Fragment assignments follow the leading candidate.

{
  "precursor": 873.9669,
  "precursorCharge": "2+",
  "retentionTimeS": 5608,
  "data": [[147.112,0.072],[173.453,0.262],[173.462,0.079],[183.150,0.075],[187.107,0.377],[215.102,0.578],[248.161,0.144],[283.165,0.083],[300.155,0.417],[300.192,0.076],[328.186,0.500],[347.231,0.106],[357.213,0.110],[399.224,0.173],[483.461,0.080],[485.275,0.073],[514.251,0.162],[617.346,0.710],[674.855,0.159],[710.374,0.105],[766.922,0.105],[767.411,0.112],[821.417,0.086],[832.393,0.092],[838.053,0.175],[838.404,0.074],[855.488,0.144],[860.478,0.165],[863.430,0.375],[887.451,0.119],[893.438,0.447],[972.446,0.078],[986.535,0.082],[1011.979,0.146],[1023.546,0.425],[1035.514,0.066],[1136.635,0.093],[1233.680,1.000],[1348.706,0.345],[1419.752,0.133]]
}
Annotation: 147.112: y1, 187.107: a2, 215.102: b2, 248.161: y2, 300.155: int. LAD, 300.192: a3, 328.186: b3, 347.231: y3, 399.224: b4, 514.251: b5, 617.346: y10++, 674.855: y11++, 710.374: y12++, 766.922: y13++, 860.478: y7, 887.451: b8, 1023.546: y8, 1136.635: y9, 1233.680: y10, 1348.706: y11, 1419.752: y12
Potential peptides:
  DVLADPIYNNK(cm)VVTK [0.70]
Neutral mass: 1745.919 Da

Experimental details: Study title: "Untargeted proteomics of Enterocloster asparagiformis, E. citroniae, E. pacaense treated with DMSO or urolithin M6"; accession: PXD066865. The sample: material: cell lysate; treatment: vehicle (DMSO); time: 4 h. Enzymatic digestion was performed using trypsin. Mass spectrometer used: Orbitrap Fusion.